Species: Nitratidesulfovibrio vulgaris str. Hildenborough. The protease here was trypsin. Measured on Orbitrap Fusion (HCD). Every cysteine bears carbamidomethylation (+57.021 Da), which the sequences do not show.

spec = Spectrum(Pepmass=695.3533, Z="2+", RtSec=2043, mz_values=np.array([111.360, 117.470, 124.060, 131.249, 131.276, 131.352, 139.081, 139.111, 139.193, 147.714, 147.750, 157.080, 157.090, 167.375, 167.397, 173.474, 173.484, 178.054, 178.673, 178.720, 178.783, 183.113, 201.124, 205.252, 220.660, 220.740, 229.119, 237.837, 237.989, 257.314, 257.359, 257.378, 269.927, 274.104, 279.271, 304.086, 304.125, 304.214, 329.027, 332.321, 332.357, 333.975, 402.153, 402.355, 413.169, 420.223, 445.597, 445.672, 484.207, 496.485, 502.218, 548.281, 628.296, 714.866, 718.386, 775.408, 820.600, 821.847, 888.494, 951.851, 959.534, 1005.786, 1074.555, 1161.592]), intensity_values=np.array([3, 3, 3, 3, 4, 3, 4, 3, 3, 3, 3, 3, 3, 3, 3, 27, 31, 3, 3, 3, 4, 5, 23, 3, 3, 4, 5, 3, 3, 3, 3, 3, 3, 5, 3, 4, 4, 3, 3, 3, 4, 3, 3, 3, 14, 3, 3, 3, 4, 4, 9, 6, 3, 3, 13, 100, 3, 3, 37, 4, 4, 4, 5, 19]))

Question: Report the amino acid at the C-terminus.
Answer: R, arginine.

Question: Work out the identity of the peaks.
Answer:
420.223 → y(4)
548.281 → y(5) +Q
718.386 → y(7) +GI
775.408 → y(8) +G
888.494 → y(9) +I
959.534 → y(10) +A
1074.555 → y(11) +D
1161.592 → y(12) +S
229.119 → b(2) +EV
502.218 → b(5) +SDA
413.169 → b(4)-H2O
484.207 → b(5)-H2O
201.124 → a(2)
274.104 → int. SDA

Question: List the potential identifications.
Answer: EVSDAIGGIQSGTR (very high, 99%)

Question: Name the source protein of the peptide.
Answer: Methyl-accepting chemotaxis protein (DVU_1857, Q72AY3), residues 577 to 590.

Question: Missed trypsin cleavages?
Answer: None were missed.

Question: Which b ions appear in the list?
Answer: b2 and b5.